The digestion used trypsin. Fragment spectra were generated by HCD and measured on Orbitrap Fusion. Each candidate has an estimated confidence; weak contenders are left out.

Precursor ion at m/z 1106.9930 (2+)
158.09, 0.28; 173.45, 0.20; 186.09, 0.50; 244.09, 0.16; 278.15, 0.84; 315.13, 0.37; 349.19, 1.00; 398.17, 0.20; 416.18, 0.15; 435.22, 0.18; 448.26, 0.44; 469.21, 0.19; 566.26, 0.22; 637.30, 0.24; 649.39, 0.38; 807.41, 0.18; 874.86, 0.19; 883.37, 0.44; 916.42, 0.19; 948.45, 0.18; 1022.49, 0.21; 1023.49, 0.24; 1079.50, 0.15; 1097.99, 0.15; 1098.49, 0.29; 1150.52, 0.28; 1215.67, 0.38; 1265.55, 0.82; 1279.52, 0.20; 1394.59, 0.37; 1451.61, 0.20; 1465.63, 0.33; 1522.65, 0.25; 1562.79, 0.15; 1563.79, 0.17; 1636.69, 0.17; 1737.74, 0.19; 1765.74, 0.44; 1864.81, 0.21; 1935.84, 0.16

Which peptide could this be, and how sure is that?
NAETASGERYADEAGNEVAMK, 99%

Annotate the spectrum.
278.15 = y2, 349.19 = y3, 448.26 = y4, 948.45 = y9, 186.09 = b2, 315.13 = b3, 416.18 = b4, 916.42 = b9, 1150.52 = b11, 1265.55 = b12, 1394.59 = b13, 1465.63 = b14, 1522.65 = b15, 1636.69 = b16, 1765.74 = b17, 883.37 = b17^2, 1864.81 = b18, 1935.84 = b19, 398.17 = b4-H2O, 469.21 = b5-H2O, 874.86 = b17-NH3^2, 158.09 = a2, 1737.74 = a17, 1097.99 = p-H2O^2, 1098.49 = p-NH3^2, 244.09 = NE internal

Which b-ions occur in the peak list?
b2, b3, b4, b9, b11, b12, b13, b14, b15, b16, b17, b18 and b19.

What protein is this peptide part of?
C-type lysozyme inhibitor domain-containing protein (HMPREF0397_2051, D5RFR6), residues 90 to 110.

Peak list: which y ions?
y2, y3, y4 and y9.